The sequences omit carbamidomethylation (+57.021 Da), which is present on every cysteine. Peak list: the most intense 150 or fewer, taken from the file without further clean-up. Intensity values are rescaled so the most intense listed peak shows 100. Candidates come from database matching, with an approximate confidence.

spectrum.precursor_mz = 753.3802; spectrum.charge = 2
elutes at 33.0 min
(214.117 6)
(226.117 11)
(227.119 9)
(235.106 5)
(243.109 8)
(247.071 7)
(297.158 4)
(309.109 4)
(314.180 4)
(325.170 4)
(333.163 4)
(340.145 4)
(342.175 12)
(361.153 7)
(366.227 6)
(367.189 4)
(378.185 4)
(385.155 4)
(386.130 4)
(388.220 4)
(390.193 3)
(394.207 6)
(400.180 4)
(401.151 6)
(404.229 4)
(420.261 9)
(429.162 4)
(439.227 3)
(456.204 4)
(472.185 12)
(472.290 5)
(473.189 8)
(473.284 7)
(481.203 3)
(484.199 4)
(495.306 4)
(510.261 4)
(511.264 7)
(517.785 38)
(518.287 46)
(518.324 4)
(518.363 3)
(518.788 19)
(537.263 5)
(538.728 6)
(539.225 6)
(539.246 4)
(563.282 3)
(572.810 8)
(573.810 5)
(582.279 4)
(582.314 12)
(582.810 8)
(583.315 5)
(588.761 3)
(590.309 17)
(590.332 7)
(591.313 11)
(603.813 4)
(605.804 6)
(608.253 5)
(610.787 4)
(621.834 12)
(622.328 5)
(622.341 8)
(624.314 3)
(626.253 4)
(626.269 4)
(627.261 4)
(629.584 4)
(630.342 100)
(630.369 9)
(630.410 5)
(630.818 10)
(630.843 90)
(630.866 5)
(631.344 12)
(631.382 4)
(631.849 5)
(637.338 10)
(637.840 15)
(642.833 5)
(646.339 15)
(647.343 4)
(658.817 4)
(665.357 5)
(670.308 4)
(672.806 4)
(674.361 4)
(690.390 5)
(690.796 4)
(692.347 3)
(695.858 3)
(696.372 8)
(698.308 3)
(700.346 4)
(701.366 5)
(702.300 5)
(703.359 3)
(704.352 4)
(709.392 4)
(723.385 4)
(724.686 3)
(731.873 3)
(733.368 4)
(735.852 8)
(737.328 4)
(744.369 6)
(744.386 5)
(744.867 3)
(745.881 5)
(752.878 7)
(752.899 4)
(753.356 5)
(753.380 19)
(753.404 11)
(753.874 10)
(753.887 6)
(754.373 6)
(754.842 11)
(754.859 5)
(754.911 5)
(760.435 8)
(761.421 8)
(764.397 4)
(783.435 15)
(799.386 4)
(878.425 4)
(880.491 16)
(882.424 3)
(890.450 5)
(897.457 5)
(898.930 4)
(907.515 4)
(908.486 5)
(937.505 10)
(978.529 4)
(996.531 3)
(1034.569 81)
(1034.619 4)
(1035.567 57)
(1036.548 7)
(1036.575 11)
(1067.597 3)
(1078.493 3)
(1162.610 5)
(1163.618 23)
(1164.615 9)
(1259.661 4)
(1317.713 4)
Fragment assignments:
472.290,y4
783.435,y7
880.491,y8
937.505,y9
1034.569,y10
517.785,y10(2+)
1162.610,y11
1259.661,y12
630.342,y12(2+)
695.858,y13(2+)
247.071,b2
472.185,b4
626.253,b6
342.175,y3-NH3
572.810,y11-H2O(2+)
621.834,y12-NH3(2+)
608.253,b6-H2O
744.369,p-H2O(2+)
563.282,internal-PGPPVD
473.189,b4 M+1
518.287,y10(2+) M+1
518.788,y10(2+) M+2
622.341,y12-NH3(2+) M+1
744.867,p-H2O(2+) M+1
1035.567,y10 M+1
1036.575,y10 M+2
Plausible peptides:
1. DMPQPGPPVDISPR (confidence 0.99)
Elemental formula: C65H104N18O21S | Theoretical neutral mass: 1504.7344 Da | Precursor error: +7.6 ppm | Matched intensity: 39% | Bonds covered: 8 of 13 | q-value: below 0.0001 | Observed mass: 1504.746 Da | Residues whose order the peaks leave open: P8-D10, I11-R14

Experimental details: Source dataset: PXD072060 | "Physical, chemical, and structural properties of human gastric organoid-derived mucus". The study's record names Homo sapiens and Sus scrofa domesticus. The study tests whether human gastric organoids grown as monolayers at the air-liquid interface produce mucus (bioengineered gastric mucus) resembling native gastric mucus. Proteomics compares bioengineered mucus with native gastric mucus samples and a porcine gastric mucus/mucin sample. Proteins were digested with trypsin. Spectrometer: Bruker Daltonics timsTOF series.